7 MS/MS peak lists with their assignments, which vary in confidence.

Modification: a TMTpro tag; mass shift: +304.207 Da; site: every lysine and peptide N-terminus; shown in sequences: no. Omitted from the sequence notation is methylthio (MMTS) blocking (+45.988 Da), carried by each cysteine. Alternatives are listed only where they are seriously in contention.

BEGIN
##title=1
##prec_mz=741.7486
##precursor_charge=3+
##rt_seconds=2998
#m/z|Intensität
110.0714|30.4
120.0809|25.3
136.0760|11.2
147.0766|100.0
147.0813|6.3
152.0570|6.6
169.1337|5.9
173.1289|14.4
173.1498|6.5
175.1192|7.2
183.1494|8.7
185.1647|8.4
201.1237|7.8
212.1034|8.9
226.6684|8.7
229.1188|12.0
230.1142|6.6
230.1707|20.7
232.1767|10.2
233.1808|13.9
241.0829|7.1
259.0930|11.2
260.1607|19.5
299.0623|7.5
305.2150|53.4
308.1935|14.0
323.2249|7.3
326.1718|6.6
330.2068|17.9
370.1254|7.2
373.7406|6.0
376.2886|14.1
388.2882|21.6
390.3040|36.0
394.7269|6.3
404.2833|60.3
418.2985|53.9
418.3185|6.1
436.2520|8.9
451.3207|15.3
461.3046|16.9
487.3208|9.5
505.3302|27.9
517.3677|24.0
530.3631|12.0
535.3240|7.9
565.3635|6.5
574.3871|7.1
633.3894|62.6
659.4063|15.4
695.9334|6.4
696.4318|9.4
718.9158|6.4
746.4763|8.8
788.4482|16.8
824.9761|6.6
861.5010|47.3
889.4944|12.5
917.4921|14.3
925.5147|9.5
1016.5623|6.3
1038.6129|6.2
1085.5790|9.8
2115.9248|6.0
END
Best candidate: VTQLDPKEEEVSLQ
How sure: secure, 99%
Mods: only the fixed ones
Explained intensity: 47%
Bonds covered: 10 of 13
Taxon: Homo sapiens
Peak identities:
| m/z | ion |
|---|---|
| 147.0766 | y1 |
| 260.1607 | y2 |
| 404.2833 | b1 |
| 505.3302 | b2 |
| 633.3894 | b3 |
| 746.4763 | b4 |
| 861.5010 | b5 |
| 695.9334 | b7++ |
| 824.9761 | b9++ |
| 889.4944 | b10++ |
| 487.3208 | b2-H2O |
| 376.2886 | a1 |
| 326.1718 | internal-LDP |
| 659.4063 | internal-PKE |
| 788.4482 | internal-PKEE |
| 917.4921 | internal-PKEEE |
| 1016.5623 | internal-PKEEEV |
| 305.2150 | whole tag |
| 696.4318 | b7++ isotope |

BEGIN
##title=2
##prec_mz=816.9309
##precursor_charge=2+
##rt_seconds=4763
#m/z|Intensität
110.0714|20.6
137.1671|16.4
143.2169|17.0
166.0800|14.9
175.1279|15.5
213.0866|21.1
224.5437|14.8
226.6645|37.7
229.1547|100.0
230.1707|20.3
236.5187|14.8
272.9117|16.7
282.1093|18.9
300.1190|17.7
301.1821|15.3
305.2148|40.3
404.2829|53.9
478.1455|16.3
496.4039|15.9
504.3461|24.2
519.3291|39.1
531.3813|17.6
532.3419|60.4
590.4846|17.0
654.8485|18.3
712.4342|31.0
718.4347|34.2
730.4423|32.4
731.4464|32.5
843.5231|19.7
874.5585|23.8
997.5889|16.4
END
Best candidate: VGAPTIPDSCLPL
How sure: favoured, 80%
Other contenders: other [outside chance, 20%]
Peak identities:
| m/z | ion |
|---|---|
| 229.1547 | y2 |
| 404.2829 | b1 |
| 532.3419 | b3 |
| 730.4423 | b5 |
| 843.5231 | b6 |
| 712.4342 | b5-H2O |
| 504.3461 | a3 |
| 282.1093 | internal-PDS-H2O |
| 300.1190 | internal-PDS |
| 305.2148 | whole tag |

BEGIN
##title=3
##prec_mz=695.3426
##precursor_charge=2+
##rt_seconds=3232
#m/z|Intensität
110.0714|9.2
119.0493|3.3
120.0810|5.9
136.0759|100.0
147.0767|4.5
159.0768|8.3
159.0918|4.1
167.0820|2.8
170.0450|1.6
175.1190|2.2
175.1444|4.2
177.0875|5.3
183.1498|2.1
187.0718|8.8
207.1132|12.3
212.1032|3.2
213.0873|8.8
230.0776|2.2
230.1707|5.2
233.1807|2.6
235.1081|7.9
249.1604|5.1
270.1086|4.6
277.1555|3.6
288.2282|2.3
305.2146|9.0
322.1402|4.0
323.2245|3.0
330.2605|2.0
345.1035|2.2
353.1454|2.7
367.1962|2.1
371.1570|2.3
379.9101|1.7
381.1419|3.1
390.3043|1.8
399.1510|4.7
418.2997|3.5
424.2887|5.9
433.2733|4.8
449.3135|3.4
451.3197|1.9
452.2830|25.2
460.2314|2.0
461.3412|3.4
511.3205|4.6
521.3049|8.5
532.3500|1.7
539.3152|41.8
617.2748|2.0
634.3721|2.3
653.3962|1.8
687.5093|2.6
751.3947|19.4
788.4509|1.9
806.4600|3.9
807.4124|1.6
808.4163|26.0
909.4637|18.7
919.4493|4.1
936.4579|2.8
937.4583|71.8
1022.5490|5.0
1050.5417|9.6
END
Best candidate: FSPDGELYAS
How sure: secure, 99%
Mods: only the fixed ones
Explained intensity: 80%
Bonds covered: 7 of 9
Taxon: Homo sapiens
Peak identities:
| m/z | ion |
|---|---|
| 177.0875 | y2 |
| 452.2830 | b1 |
| 539.3152 | b2 |
| 751.3947 | b4 |
| 808.4163 | b5 |
| 937.4583 | b6 |
| 1050.5417 | b7 |
| 159.0768 | y2-H2O |
| 322.1402 | y3-H2O |
| 521.3049 | b2-H2O |
| 919.4493 | b6-H2O |
| 424.2887 | a1 |
| 511.3205 | a2 |
| 909.4637 | a6 |
| 1022.5490 | a7 |
| 187.0718 | internal-GE |
| 207.1132 | internal-YA-CO |
| 213.0873 | internal-PD |
| 235.1081 | internal-YA |
| 249.1604 | internal-LY-CO |
| 270.1086 | internal-PDG |
| 277.1555 | internal-LY |
| 399.1510 | internal-PDGE |
| 120.0810 | imm. F |
| 136.0759 | imm. Y |
| 305.2146 | whole tag |

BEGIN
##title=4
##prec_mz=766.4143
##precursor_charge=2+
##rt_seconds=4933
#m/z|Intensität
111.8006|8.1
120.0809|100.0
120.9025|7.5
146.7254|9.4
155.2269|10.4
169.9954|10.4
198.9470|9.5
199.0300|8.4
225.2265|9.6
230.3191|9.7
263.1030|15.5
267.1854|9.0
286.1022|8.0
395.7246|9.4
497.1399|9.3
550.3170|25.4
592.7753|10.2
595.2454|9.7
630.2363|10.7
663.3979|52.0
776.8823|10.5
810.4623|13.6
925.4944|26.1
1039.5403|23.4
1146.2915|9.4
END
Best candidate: SGTIFDNFLIT
How sure: secure, 99%
Mods: only the fixed ones
Explained intensity: 60%
Bonds covered: 5 of 10
Peak identities:
| m/z | ion |
|---|---|
| 550.3170 | b3 |
| 663.3979 | b4 |
| 810.4623 | b5 |
| 925.4944 | b6 |
| 1039.5403 | b7 |
| 263.1030 | internal-FD |
| 120.0809 | imm. F |

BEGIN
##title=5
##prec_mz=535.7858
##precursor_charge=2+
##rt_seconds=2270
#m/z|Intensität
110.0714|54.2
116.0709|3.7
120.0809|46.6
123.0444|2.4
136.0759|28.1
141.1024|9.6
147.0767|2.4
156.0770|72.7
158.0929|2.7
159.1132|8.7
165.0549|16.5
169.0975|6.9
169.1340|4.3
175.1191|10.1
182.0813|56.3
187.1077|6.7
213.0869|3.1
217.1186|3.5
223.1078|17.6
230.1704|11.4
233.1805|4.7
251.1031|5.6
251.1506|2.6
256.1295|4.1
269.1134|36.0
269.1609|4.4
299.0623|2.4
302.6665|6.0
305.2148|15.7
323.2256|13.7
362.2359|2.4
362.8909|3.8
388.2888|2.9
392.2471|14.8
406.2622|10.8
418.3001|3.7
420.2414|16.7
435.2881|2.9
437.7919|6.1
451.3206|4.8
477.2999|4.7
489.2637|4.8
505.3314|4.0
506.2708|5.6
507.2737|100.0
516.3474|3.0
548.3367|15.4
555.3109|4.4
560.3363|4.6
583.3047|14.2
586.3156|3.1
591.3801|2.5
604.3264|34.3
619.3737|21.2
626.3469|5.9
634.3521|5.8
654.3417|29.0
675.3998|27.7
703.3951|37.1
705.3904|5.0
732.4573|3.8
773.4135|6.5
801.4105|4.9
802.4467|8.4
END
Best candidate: SDPVVSY
How sure: secure, 99%
Mods: only the fixed ones
Explained intensity: 41%
Bonds covered: 6 of 6
Taxon: Homo sapiens
Peak identities:
| m/z | ion |
|---|---|
| 182.0813 | y1 |
| 269.1134 | y2 |
| 392.2471 | b1 |
| 507.2737 | b2 |
| 604.3264 | b3 |
| 703.3951 | b4 |
| 251.1031 | y2-H2O |
| 489.2637 | b2-H2O |
| 586.3156 | b3-H2O |
| 675.3998 | a4 |
| 136.0759 | imm. Y |
| 305.2148 | whole tag |

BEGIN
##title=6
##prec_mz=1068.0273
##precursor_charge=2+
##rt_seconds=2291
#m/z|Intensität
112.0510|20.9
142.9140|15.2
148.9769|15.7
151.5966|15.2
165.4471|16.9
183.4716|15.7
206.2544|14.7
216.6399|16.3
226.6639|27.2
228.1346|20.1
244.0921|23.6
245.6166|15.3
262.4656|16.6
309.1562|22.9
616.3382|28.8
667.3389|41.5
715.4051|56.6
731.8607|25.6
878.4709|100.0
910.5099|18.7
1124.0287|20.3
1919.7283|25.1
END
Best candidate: HSSVYPTQEELEAVQN
How sure: probable, 90%
Mods: only the fixed ones
Explained intensity: 52%
Bonds covered: 5 of 15
Taxon: Homo sapiens
Peak identities:
| m/z | ion |
|---|---|
| 616.3382 | b3 |
| 715.4051 | b4 |
| 878.4709 | b5 |
| 667.3389 | b9++ |
| 731.8607 | b10++ |
| 244.0921 | y2-NH3 |
| 228.1346 | internal-VQ |

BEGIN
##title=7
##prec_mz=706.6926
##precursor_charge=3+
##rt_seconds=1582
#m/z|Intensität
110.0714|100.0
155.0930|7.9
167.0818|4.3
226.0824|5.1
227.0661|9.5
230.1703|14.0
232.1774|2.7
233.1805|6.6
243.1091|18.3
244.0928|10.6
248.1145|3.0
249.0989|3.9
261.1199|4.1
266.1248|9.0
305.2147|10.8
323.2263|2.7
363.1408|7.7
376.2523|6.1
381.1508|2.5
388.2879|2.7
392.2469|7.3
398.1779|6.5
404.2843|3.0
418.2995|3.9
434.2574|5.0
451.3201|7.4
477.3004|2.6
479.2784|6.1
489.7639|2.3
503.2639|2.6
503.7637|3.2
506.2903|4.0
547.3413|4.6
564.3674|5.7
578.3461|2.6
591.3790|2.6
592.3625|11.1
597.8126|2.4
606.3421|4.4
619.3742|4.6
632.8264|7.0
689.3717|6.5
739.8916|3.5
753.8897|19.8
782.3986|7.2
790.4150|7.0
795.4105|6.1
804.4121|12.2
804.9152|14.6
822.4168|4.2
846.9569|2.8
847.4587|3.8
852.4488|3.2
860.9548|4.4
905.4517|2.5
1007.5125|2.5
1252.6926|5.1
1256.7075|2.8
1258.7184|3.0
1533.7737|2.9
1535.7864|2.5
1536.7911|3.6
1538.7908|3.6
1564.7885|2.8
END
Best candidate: ATTEDRNTALETLHQN
How sure: secure, 99%
Mods: only the fixed ones
Explained intensity: 55%
Bonds covered: 11 of 15
Taxon: Homo sapiens
Peak identities:
| m/z | ion |
|---|---|
| 261.1199 | y2 |
| 398.1779 | y3 |
| 376.2523 | b1 |
| 477.3004 | b2 |
| 578.3461 | b3 |
| 822.4168 | b5 |
| 489.7639 | b6++ |
| 632.8264 | b9++ |
| 689.3717 | b10++ |
| 753.8897 | b11++ |
| 804.4121 | b12++ |
| 860.9548 | b13++ |
| 243.1091 | y2-H2O |
| 244.0928 | y2-NH3 |
| 381.1508 | y3-NH3 |
| 795.4105 | b12-H2O++ |
| 852.4488 | b13-NH3++ |
| 266.1248 | internal-HQ |
| 110.0714 | imm. H |
| 305.2147 | whole tag |
| 804.9152 | b12++ isotope |

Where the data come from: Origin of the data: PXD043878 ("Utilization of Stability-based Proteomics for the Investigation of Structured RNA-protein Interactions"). Source organism: Homo sapiens. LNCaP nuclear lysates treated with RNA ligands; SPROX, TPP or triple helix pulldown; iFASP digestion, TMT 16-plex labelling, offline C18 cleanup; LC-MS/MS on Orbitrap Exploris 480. Sample conditions: strain: LNCaP; material: nuclear lysate. Enzyme used for proteolysis: trypsin. Instrument: Orbitrap Exploris 480; fragmentation: HCD.